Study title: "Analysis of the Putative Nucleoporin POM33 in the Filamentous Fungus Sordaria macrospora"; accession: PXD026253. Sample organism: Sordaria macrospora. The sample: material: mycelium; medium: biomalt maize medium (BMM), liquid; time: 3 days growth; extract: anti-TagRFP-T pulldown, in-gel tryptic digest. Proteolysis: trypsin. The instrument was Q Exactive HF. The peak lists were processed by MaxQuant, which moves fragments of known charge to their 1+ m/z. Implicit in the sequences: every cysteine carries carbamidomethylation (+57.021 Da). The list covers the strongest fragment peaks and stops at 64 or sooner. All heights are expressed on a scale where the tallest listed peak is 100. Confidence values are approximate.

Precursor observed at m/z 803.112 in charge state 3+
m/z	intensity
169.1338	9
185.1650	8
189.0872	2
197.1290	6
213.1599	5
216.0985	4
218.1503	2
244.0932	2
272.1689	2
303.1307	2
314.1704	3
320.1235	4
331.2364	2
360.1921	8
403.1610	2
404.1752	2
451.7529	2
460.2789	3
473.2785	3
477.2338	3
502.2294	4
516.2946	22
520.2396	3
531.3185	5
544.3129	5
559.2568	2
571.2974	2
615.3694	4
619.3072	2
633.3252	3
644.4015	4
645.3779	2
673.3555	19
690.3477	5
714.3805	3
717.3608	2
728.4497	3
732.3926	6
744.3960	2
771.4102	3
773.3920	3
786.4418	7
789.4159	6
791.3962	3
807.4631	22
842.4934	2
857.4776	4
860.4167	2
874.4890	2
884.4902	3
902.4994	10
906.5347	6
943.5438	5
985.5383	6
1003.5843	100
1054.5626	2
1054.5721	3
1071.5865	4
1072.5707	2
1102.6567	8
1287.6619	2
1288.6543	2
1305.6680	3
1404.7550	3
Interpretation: VLN(+0.98)GFTVGITSSQVPVYLAEIAK
Posterior probability: 90%
Modifications: deamidation on N3; Chemical formula: C111H179N25O34; Explained intensity: 75%; Backbone bonds with an ion: 14 of 22; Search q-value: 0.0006; Organism: Sordaria macrospora; Neutral mass: 2406.314 Da; Stretches of unproven order: V1-L2, N3-T6, T10-Q13, A22-K23
Labelled peaks: 169.13 [int(VP-CO)], 185.17 [a2], 189.09 [int(TS)], 197.13 [int(VP)], 213.16 [b2], 216.10 [int(SQ)], 218.15 [y2], 303.13 [int(SSQ)], 314.17 [int(LAE)], 320.12 [int(N(+0.98)GF)], 331.24 [y3], 360.19 [int(PVY)], 404.18 [int(TSSQ)], 460.28 [y4], 473.28 [int(PVYL)], 477.23 [int(YLAE)], 531.32 [y5], 544.31 [int(PVYLA)], 633.33 [b6], 644.40 [y6], 673.36 [int(PVYLAE)], 714.38 [b7-H2O], 732.39 [b7], 771.41 [b8-H2O], 789.42 [b8], 807.46 [y7], 884.49 [b9-H2O], 902.50 [b9], 906.53 [y8], 985.54 [b10-H2O], 1003.58 [y9], 1072.57 [b11-H2O], 1102.66 [y10], 1287.66 [b13-H2O], 1288.65 [b13-NH3], 1305.67 [b13], 1404.76 [b14]